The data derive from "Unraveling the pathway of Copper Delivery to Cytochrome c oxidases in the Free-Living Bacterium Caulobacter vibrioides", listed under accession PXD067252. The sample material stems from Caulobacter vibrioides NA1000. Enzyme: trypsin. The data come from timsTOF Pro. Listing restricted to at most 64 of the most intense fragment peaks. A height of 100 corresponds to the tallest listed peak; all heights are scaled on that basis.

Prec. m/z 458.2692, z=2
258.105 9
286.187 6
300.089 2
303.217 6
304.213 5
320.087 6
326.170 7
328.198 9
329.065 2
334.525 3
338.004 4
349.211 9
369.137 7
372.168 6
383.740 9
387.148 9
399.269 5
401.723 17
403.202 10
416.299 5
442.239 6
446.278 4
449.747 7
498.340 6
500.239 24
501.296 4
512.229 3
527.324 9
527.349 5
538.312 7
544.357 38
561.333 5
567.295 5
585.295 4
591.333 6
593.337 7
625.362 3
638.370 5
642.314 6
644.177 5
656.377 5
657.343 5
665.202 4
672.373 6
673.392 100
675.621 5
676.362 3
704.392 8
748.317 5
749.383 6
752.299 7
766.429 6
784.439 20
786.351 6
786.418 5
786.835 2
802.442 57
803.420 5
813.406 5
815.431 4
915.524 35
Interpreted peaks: {"y5": 673.39, "y6": 802.44, "y4": 544.36, "precursor": 915.52, "b4": 500.24, "y6-H2O": 784.44, "y6²⁺": 401.72, "y5-H2O²⁺": 328.20, "y4-NH3": 527.32, "precursor-NH3²⁺": 449.75, "y2-NH3": 286.19, "y2": 303.22, "y3-NH3": 399.27, "y3": 416.30, "y5-NH3": 656.38}
Putative IDs:
  LEEQIKR (0.99)
Mods: none; Chemical formula: C39H70N12O13; Explained intensity: 58%; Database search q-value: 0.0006; Source protein: ATP synthase subunit b (atpF, Q9AB66); Species: Caulobacter vibrioides; Precursor neutral mass: 914.524 Da